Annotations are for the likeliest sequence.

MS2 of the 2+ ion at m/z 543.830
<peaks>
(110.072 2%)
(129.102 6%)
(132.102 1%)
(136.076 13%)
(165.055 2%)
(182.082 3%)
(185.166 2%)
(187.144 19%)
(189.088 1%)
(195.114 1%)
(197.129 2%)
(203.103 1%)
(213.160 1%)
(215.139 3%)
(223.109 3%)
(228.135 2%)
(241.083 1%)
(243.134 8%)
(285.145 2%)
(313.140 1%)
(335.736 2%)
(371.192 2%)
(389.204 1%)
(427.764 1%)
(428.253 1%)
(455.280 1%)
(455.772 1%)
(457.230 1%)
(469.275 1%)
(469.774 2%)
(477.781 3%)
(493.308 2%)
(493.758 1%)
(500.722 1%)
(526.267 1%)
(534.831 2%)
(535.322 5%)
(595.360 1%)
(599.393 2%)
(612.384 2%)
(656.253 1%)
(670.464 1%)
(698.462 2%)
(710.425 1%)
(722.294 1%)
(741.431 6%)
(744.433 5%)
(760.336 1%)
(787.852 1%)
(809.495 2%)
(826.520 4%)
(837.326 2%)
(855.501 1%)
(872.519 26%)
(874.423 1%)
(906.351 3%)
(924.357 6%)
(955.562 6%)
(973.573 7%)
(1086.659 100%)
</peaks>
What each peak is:
132.102,y1
187.144,a2
197.129,b2-H2O
215.139,b2
243.134,y2-H2O
371.192,y3-H2O
389.204,y3
427.764,y7-H2O^2
428.253,y7-NH3^2
469.275,b8-H2O^2
469.774,b8-NH3^2
493.308,y8^2
534.831,parent-H2O^2
535.322,parent-NH3^2
599.393,b5
670.464,a6
698.462,b6
744.433,y6
809.495,b7-NH3
826.520,b7
855.501,y7-NH3
872.519,y7
955.562,b8
1086.659,parent
Suggested sequence: TLKKQVQEL, very strong, 98%
Chemical formula: C48H87N13O15 | Explained intensity: 70% | Backbone bonds with an ion: 7 of 8 | Protein: Phosphatidylinositol-3,5-bisphosphate 3-phosphatase MTMR3 (MTMR3, Q13615) | Protein positions: 1044-1052 | Protein's organism: Homo sapiens | Observed mass: 1085.645 Da | Order not fixed by the main ion series: K4-Q5
Probable second peptide in the scan: YSDVHNCSY [z=2] - y1 182.082, y6 722.294, y7 837.326, b8 906.351, y8 924.357

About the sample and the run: The specimen is from Homo sapiens. Protease treatment was omitted before the peptides were measured. Analysis was carried out on Orbitrap Ascend.